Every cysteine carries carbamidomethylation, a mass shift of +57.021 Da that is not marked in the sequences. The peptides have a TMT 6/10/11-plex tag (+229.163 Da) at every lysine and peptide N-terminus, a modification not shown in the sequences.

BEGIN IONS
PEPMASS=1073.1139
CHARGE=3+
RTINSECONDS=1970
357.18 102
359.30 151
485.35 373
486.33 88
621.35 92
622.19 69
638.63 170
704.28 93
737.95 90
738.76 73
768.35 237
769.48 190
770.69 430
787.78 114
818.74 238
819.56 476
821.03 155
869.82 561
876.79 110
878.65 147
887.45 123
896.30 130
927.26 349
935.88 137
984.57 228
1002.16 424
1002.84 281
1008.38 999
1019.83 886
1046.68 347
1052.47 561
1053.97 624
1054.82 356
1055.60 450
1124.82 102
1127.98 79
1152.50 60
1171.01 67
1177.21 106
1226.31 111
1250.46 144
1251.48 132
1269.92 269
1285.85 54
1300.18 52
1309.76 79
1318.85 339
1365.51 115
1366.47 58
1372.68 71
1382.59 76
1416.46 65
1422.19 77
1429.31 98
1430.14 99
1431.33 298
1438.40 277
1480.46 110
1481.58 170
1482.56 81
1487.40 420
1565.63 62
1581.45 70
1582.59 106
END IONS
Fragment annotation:
869.82	y15(2+)
770.69	y13(2+)
485.35	b3-H3PO4
927.26	y16(2+)
1269.92	y22(2+)
818.74	y14(2+)
768.35	y6
984.57	y17(2+)
1250.46	b9 or b21-H3PO4(2+)
1365.51	b10
1480.46	b11
1429.31	b23(2+)
621.35	y5
486.33	b3-H3PO4+i
1382.59	b11-H3PO4
1581.45	b12
1171.01	y21-H3PO4(2+)
1152.50	b9-H3PO4
1366.47	b10+i
Best candidate: SVS(ph)PVQDLDDDTPPSPAHS(ph)DM(ox)PYDAR, 45% / SVS(ph)PVQDLDDDTPPS(ph)PAHSDM(ox)PYDAR, 35%
The fragments leave the site open.

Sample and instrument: The sample is from Homo sapiens. The sample: strain: ALL-5 primary acute lymphoblastic leukemia cells; material: cells (G1 phase, elutriated); health: acute lymphoblastic leukemia; medium: Iscove's Modified Dulbecco's Medium with supplements; extract: phosphopeptide enriched (TiO2 and Fe-NTA). The sample was digested using trypsin. Source instrument: Orbitrap Fusion Lumos. The fragment scans are low resolution (about ±0.5 m/z).